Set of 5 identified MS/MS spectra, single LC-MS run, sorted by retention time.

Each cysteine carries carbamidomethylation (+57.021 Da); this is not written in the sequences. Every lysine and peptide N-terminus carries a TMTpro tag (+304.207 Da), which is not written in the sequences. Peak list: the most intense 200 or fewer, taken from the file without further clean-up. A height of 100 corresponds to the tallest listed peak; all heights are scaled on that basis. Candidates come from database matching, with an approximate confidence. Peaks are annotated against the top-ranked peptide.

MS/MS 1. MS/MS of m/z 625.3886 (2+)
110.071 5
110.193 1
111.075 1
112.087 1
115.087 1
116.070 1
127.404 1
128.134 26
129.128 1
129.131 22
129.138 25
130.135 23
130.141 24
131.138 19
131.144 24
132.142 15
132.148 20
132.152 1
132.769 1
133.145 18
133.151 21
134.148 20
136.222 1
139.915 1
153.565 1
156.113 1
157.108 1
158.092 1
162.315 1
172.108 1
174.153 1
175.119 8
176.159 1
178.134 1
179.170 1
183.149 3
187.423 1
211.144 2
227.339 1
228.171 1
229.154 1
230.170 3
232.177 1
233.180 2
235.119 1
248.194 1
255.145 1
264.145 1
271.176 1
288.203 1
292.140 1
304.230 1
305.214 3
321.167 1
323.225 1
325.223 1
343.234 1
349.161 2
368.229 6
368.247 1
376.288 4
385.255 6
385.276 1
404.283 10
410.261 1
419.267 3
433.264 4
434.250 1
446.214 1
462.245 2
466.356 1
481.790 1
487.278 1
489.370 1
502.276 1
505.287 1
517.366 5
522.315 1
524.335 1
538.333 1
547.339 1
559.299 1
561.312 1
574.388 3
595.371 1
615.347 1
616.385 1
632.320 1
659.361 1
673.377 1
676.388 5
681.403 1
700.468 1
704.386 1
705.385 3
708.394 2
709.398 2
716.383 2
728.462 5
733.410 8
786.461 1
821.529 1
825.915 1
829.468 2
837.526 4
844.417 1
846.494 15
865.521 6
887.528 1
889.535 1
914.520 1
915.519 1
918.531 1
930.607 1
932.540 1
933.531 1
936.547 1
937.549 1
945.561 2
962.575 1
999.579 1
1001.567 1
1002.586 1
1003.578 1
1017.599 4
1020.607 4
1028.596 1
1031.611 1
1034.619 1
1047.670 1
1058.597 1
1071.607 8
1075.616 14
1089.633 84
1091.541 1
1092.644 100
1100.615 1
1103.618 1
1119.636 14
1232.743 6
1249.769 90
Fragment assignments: 175.12 = y1 +R, 288.20 = y2 +I, 385.26 = y3 +P, 522.32 = y4 +H, 676.39 = y6 +PG, 733.41 = y7 +G, 846.49 = y8 +I, 404.28 = b1 +V, 517.37 = b2 +I, 574.39 = b3 +G, 728.46 = b5 +PG, 865.52 = b6 +H, 433.26 = b6^2, 962.58 = b7 +P, 481.79 = b7^2, 538.33 = b8^2 +I, 157.11 = y1-H2O, 158.09 = y1-NH3, 271.18 = y2-NH3, 368.23 = y3-NH3, 505.29 = y4-NH3, 659.36 = y6-NH3, 716.38 = y7-NH3, 829.47 = y8-NH3, 376.29 = a1, 489.37 = a2, 700.47 = a5, 837.53 = a6, 616.39 = p-H2O^2, 1249.77 = p, 292.14 = int(PGH), 349.16 = int(GPGH), 502.28 = int(PGHPI), 110.07 = imm(H), 112.09 = imm(R-NH3), 305.21 = intact tag, 128.13 = reporter ion, 129.13 = reporter ion, 129.13 = reporter ion, 129.14 = reporter ion, 130.14 = reporter ion, 130.14 = reporter ion, 131.14 = reporter ion, 131.14 = reporter ion, 132.14 = reporter ion, 132.15 = reporter ion, 132.15 = reporter ion, 133.15 = reporter ion, 133.15 = reporter ion, 134.15 = reporter ion, 111.08 = imm(H)+i
Rank 1: VIGPGHPIR (high)
Cleavages seen: 7 of 8
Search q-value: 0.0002

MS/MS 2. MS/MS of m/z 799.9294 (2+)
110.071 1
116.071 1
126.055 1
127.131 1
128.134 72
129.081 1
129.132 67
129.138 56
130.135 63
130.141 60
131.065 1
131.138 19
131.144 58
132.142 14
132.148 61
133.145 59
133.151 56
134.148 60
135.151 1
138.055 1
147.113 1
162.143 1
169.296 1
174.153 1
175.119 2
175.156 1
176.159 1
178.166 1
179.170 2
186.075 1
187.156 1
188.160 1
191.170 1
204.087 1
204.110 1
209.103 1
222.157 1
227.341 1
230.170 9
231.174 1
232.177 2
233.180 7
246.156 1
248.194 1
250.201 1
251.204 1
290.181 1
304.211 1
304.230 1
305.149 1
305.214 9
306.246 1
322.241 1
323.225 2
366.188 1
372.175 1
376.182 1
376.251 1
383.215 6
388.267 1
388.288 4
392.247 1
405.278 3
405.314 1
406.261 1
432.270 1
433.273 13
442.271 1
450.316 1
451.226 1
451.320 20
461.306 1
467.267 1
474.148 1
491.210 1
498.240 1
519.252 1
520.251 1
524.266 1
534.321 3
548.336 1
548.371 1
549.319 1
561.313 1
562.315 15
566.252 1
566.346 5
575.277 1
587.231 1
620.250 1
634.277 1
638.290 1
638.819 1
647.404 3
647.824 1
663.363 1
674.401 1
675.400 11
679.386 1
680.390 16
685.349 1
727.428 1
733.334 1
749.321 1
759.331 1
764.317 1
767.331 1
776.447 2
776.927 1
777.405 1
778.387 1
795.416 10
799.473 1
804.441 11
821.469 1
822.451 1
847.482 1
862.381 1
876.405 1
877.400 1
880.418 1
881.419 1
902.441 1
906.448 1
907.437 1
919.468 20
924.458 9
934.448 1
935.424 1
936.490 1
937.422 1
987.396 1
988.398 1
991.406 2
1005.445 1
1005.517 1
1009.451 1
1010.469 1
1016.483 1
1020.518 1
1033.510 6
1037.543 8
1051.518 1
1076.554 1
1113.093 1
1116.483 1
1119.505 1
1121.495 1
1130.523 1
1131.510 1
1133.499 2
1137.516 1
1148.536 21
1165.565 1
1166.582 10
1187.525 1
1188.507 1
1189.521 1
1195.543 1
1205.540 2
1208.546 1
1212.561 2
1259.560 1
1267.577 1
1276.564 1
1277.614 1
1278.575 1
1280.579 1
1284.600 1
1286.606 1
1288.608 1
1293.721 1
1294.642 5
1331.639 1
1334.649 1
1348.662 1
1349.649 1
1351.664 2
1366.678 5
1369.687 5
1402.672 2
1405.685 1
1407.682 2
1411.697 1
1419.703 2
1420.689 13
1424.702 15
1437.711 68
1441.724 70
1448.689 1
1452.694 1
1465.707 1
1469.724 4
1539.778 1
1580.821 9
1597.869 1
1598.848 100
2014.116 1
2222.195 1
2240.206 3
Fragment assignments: 451.32 = y1 +K, 566.35 = y2 +D, 680.39 = y3 +N, 795.42 = y4 +D, 924.46 = y5 +E, 1037.54 = y6 +L, 1166.58 = y7 +E, 433.27 = b1 +Q, 562.32 = b2 +E, 675.40 = b3 +L, 804.44 = b4 +E, 919.47 = b5 +D, 1033.51 = b6 +N, 1148.54 = b7 +D, 548.34 = y2-H2O, 549.32 = y2-NH3, 663.36 = y3-NH3, 777.41 = y4-H2O, 778.39 = y4-NH3, 906.45 = y5-H2O, 907.44 = y5-NH3, 1020.52 = y6-NH3, 575.28 = y7-NH3^2, 902.44 = b5-NH3, 1016.48 = b6-NH3, 1130.52 = b7-H2O, 1131.51 = b7-NH3, 405.28 = a1, 534.32 = a2, 647.40 = a3, 776.45 = a4, 1005.52 = a6, 1598.85 = p, 372.18 = int(ELE), 474.15 = int(EDND), 305.21 = intact tag, 127.13 = reporter ion, 128.13 = reporter ion, 129.13 = reporter ion, 129.14 = reporter ion, 130.14 = reporter ion, 130.14 = reporter ion, 131.14 = reporter ion, 131.14 = reporter ion, 132.14 = reporter ion, 132.15 = reporter ion, 133.15 = reporter ion, 133.15 = reporter ion, 134.15 = reporter ion, 135.15 = reporter ion
Rank 1: QELEDNDK (high)
Cleavages seen: 7 of 7
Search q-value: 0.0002

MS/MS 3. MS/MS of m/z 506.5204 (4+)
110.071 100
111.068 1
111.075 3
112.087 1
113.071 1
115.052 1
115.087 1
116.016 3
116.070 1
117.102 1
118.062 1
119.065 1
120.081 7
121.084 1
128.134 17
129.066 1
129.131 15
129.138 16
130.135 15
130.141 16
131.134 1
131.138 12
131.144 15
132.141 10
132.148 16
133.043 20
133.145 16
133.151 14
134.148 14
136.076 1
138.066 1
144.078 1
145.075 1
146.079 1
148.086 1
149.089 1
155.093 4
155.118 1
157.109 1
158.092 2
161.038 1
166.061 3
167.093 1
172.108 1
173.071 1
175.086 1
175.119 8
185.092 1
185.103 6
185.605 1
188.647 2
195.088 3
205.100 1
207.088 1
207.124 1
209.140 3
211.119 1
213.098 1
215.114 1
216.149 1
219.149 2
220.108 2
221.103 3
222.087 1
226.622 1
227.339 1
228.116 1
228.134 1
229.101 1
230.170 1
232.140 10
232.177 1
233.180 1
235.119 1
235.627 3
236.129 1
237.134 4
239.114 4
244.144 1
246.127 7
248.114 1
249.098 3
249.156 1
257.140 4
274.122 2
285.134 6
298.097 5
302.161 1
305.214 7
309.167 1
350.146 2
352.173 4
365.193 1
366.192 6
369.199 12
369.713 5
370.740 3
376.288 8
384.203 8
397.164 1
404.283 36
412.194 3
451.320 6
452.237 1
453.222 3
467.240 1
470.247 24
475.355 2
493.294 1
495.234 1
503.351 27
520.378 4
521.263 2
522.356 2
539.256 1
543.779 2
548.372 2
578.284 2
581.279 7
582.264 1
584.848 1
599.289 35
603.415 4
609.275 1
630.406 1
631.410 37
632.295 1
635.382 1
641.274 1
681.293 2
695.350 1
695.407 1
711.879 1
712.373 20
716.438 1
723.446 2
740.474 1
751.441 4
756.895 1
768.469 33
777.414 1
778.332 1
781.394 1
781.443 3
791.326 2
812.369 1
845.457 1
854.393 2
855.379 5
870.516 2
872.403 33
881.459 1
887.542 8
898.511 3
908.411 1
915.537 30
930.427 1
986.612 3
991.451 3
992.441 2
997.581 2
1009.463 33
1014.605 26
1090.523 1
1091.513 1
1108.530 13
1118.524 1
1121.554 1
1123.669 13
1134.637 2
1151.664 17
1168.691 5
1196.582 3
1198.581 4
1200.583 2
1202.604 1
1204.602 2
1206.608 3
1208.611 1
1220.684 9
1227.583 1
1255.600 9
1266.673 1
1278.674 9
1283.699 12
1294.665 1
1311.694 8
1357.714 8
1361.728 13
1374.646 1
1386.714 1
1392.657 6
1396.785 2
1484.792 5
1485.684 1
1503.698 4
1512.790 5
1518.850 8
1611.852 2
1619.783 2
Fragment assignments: 175.12 = y1 +R, 232.14 = y2 +G, 369.20 = y3 +H, 185.10 = y3^2, 470.25 = y4 +T, 235.63 = y4^2, 599.29 = y5 +E, 712.37 = y6 +I, 872.40 = y7 +C, 1009.46 = y8 +H, 1108.53 = y9 +V, 1255.60 = y10 +F, 1392.66 = y11 +H, 1619.78 = y13 +VQ, 404.28 = b1 +V, 503.35 = b2 +V, 631.41 = b3 +Q, 768.47 = b4 +H, 915.54 = b5 +F, 1014.61 = b6 +V, 1151.66 = b7 +H, 1311.69 = b8 +C, 777.41 = b10^2 +IE, 157.11 = y1-H2O, 158.09 = y1-NH3, 215.11 = y2-NH3, 352.17 = y3-NH3, 452.24 = y4-H2O, 453.22 = y4-NH3, 226.62 = y4-H2O^2, 581.28 = y5-H2O, 582.26 = y5-NH3, 695.35 = y6-NH3, 854.39 = y7-H2O, 855.38 = y7-NH3, 991.45 = y8-H2O, 992.44 = y8-NH3, 1090.52 = y9-H2O, 1091.51 = y9-NH3, 1374.65 = y11-H2O, 1503.70 = y12-NH3, 751.44 = b4-NH3, 898.51 = b5-NH3, 997.58 = b6-NH3, 1134.64 = b7-NH3, 1294.67 = b8-NH3, 376.29 = a1, 475.36 = a2, 603.42 = a3, 740.47 = a4, 887.54 = a5, 986.61 = a6, 1123.67 = a7, 1283.70 = a8, 167.09 = int(HG-CO), 195.09 = int(HG), 209.14 = int(VH-CO), 211.12 = int(TH-CO), 221.10 = int(TH-H2O), 228.13 = int(VQ), 237.13 = int(VH), 239.11 = int(TH), 246.13 = int(CI-CO), 257.14 = int(HF-CO), 274.12 = int(CI), 285.13 = int(HF), 298.10 = int(HC), 365.19 = int(VQH), 384.20 = int(HFV), 397.16 = int(VHC), 521.26 = int(HFVH), 110.07 = imm(H), 112.09 = imm(R-NH3), 120.08 = imm(F), 133.04 = imm(C(cam)), 305.21 = intact tag, 128.13 = reporter ion, 129.13 = reporter ion, 129.14 = reporter ion, 130.14 = reporter ion, 130.14 = reporter ion, 131.13 = reporter ion, 131.14 = reporter ion, 131.14 = reporter ion, 132.14 = reporter ion, 132.15 = reporter ion, 133.15 = reporter ion, 133.15 = reporter ion, 134.15 = reporter ion, 111.08 = imm(H)+i, 121.08 = imm(F)+i, 185.61 = y3^2+i, 236.13 = y4^2+i
Rank 1: VVQHFVHCIETHGR (high)
Cleavages seen: 13 of 13
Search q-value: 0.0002

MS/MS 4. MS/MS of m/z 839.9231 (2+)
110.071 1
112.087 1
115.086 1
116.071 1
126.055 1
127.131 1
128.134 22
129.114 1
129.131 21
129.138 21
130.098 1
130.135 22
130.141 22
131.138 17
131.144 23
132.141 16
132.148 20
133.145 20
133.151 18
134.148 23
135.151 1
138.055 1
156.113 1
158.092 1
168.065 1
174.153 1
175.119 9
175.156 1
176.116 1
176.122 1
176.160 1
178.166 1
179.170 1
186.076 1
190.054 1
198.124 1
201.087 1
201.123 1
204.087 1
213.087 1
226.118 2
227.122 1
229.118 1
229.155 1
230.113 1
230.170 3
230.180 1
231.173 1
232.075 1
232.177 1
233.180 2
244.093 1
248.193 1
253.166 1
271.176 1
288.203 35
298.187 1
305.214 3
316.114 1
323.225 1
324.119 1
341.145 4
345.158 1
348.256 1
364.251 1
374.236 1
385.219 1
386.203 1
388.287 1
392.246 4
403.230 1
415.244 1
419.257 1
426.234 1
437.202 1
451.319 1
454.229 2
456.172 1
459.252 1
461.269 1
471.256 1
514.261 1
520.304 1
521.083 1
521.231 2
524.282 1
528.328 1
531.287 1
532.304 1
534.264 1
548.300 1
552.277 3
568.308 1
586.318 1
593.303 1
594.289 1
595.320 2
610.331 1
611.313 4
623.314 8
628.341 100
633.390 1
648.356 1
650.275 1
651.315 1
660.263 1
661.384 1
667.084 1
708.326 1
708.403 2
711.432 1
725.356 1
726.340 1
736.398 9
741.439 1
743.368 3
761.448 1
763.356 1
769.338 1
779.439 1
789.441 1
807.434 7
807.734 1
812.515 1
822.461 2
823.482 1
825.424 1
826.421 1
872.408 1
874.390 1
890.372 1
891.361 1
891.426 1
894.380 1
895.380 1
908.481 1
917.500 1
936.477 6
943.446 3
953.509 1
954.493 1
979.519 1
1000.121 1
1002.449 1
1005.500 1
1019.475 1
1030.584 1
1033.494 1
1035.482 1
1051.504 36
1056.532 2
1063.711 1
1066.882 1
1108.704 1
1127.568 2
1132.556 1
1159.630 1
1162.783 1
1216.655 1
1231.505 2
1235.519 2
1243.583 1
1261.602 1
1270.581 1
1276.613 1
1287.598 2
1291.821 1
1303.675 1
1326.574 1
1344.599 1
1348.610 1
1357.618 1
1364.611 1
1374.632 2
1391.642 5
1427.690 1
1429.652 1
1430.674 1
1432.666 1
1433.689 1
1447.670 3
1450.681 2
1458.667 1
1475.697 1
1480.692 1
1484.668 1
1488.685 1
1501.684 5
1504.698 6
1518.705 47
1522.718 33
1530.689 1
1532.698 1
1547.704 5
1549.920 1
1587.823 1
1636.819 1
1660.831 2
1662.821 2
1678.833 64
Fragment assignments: 175.12 = y1 +R, 288.20 = y2 +L, 403.23 = y3 +D, 531.29 = y4 +Q, 628.34 = y5 +P, 743.37 = y6 +D, 872.41 = y7 +E, 943.45 = y8 +A, 1056.53 = y9 +L, 1127.57 = y10 +A, 1287.60 = y11 +C, 392.25 = b1 +S, 552.28 = b2 +C, 623.31 = b3 +A, 736.40 = b4 +L, 807.43 = b5 +A, 936.48 = b6 +E, 1051.50 = b7 +D, 1276.61 = b9 +PQ, 1391.64 = b10 +D, 158.09 = y1-NH3, 271.18 = y2-NH3, 385.22 = y3-H2O, 386.20 = y3-NH3, 514.26 = y4-NH3, 610.33 = y5-H2O, 611.31 = y5-NH3, 725.36 = y6-H2O, 726.34 = y6-NH3, 1270.58 = y11-NH3, 534.26 = b2-H2O, 1033.49 = b7-H2O, 364.25 = a1, 524.28 = a2, 595.32 = a3, 708.40 = a4, 779.44 = a5, 908.48 = a6, 1678.83 = p, 198.12 = int(PQ-CO), 201.09 = int(AE), 201.12 = int(DL-CO), 213.09 = int(DP), 226.12 = int(PQ), 229.12 = int(DL), 232.08 = int(CA), 244.09 = int(QD), 316.11 = int(AED), 341.15 = int(DPQ), 345.16 = int(CAL), 454.23 = int(PQDL), 456.17 = int(DPQD), 112.09 = imm(R-NH3), 129.11 = imm(R), 305.21 = intact tag, 127.13 = reporter ion, 128.13 = reporter ion, 129.13 = reporter ion, 129.14 = reporter ion, 130.14 = reporter ion, 130.14 = reporter ion, 131.14 = reporter ion, 131.14 = reporter ion, 132.14 = reporter ion, 132.15 = reporter ion, 133.15 = reporter ion, 133.15 = reporter ion, 134.15 = reporter ion, 135.15 = reporter ion, 176.12 = y1+i, 227.12 = int(PQ)+i
Rank 1: SCALAEDPQDLR (high)
Cleavages seen: 11 of 11
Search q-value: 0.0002

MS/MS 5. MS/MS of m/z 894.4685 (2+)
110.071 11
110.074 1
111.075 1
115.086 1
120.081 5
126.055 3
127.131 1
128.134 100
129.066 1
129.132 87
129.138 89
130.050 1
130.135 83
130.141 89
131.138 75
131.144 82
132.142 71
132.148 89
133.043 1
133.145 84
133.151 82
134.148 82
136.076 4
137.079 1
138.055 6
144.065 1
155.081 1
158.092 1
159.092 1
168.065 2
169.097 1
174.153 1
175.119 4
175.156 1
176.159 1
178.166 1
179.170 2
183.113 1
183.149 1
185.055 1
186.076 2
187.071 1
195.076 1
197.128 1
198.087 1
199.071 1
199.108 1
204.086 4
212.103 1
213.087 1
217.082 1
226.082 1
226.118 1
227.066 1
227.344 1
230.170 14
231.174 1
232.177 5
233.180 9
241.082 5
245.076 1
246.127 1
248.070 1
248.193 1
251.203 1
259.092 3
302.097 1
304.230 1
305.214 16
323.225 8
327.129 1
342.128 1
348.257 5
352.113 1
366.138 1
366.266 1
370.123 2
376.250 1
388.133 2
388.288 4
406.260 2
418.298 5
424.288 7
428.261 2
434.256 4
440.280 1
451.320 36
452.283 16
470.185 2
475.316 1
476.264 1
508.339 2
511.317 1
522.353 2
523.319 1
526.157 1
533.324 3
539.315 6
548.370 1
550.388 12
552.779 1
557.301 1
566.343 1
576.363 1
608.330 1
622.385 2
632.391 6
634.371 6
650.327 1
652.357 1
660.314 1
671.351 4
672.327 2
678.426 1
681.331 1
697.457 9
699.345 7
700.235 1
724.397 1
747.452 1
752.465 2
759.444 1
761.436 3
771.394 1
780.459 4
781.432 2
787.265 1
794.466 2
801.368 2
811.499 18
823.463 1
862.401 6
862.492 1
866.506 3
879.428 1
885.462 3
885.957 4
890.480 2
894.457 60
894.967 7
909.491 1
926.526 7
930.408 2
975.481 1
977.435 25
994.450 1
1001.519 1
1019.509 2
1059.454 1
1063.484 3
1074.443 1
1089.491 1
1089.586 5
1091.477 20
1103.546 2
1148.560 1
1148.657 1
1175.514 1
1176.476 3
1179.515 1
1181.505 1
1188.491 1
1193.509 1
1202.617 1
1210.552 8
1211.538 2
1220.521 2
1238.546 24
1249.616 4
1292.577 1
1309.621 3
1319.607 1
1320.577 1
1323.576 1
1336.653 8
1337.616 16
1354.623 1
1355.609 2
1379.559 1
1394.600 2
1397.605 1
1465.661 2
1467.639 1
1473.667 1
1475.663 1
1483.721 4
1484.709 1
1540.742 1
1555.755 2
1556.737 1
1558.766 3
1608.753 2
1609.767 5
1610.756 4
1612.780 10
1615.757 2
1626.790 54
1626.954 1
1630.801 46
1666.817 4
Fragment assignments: 451.32 = y1 +K, 550.39 = y2 +V, 697.46 = y3 +F, 811.50 = y4 +N, 926.53 = y5 +D, 1089.59 = y6 +Y, 1249.62 = y7 +C, 1336.65 = y8 +S, 452.28 = b1 +F, 539.32 = b2 +S, 699.35 = b3 +C, 862.40 = b4 +Y, 977.44 = b5 +D, 1091.48 = b6 +N, 1238.55 = b7 +F, 1337.62 = b8 +V, 794.47 = y4-NH3, 909.49 = y5-NH3, 660.31 = y8-NH3^2, 681.33 = b3-H2O, 1074.44 = b6-NH3, 1319.61 = b8-H2O, 1320.58 = b8-NH3, 424.29 = a1, 511.32 = a2, 671.35 = a3, 1063.48 = a6, 1210.55 = a7, 1309.62 = a8, 885.46 = p-H2O^2, 248.07 = int(SC), 526.16 = int(SCYD), 120.08 = imm(F), 133.04 = imm(C(cam)), 136.08 = imm(Y), 305.21 = intact tag, 127.13 = reporter ion, 128.13 = reporter ion, 129.13 = reporter ion, 129.14 = reporter ion, 130.14 = reporter ion, 130.14 = reporter ion, 131.14 = reporter ion, 131.14 = reporter ion, 132.14 = reporter ion, 132.15 = reporter ion, 133.15 = reporter ion, 133.15 = reporter ion, 134.15 = reporter ion, 137.08 = imm(Y)+i, 885.96 = p-H2O^2+i
Rank 1: FSCYDNFVK (high)
Cleavages seen: 8 of 8
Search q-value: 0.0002

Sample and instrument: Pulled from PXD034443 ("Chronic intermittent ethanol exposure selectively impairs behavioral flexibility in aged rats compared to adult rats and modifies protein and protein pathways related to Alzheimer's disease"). Source species: Rattus norvegicus. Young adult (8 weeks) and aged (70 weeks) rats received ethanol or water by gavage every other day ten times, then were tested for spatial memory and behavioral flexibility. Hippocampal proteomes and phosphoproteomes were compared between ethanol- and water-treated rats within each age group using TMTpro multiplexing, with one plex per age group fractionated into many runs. Sample details: material: hippocampus; time: aged (70 weeks old at start); tmt mix: ethanol gavage and water gavage rats; fraction: 10. The protease used was trypsin. The experiment used Q Exactive HF as its mass spectrometer.